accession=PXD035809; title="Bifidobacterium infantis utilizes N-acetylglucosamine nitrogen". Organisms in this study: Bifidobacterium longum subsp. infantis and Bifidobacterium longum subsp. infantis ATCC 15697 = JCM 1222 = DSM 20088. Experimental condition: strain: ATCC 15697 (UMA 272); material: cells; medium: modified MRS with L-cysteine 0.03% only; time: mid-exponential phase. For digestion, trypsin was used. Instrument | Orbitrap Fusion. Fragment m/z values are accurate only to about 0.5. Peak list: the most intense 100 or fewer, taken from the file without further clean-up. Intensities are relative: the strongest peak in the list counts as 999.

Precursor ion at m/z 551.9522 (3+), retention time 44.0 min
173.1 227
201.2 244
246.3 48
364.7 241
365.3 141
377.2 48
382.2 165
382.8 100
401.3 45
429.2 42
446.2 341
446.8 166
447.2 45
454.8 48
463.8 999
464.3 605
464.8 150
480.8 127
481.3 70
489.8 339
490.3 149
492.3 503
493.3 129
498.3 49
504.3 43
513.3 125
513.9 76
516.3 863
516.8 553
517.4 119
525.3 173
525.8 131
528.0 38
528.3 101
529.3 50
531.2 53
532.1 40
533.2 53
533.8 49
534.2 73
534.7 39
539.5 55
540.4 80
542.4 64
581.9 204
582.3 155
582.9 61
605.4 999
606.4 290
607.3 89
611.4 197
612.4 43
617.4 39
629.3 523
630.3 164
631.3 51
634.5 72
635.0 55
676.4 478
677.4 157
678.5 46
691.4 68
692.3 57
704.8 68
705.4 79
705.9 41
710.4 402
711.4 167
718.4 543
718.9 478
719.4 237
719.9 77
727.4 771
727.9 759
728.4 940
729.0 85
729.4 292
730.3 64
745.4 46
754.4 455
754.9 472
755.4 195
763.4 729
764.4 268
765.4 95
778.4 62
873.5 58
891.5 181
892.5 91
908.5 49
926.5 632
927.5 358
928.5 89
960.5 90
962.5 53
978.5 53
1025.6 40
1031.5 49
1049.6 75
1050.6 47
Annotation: 246.3 y2, 377.2 y3, 492.3 y4, 605.4 y5, 676.4 y6, 763.4 y7, 382.2 y7^2, 926.5 y8, 463.8 y8^2, 1025.6 y9, 513.3 y9^2, 727.4 y13^2, 201.2 b2, 401.3 b4, 516.3 b5, 629.3 b6, 728.4 b7, 364.7 b7^2, 891.5 b8, 446.2 b8^2, 978.5 b9, 489.8 b9^2, 1049.6 b10, 525.3 b10^2, 581.9 b11^2, 704.8 b13^2, 754.4 b14^2, 908.5 y8-H2O, 498.3 b5-H2O, 611.4 b6-H2O, 873.5 b8-H2O, 960.5 b9-H2O, 480.8 b9-H2O^2, 1031.5 b10-H2O, 173.1 a2, 493.3 y4 M+1, 606.4 y5 M+1, 612.4 b6-H2O M+1, 630.3 b6 M+1, 677.4 y6 M+1, 764.4 y7 M+1, 892.5 b8 M+1, 927.5 y8 M+1, 1050.6 b10 M+1
Proposed peptide: SIAEDIVYSALDMVK - confident, 99%
Modified residues: none
Formula: C73H120N16O25S
Error: +1.0 ppm
Intensity explained: 61%
Cleavages seen: 12 of 14
Source protein: Small ribosomal subunit protein uS7 (rpsG, B7GU48)
Location: 37-51
Observed mass: 1652.835 Da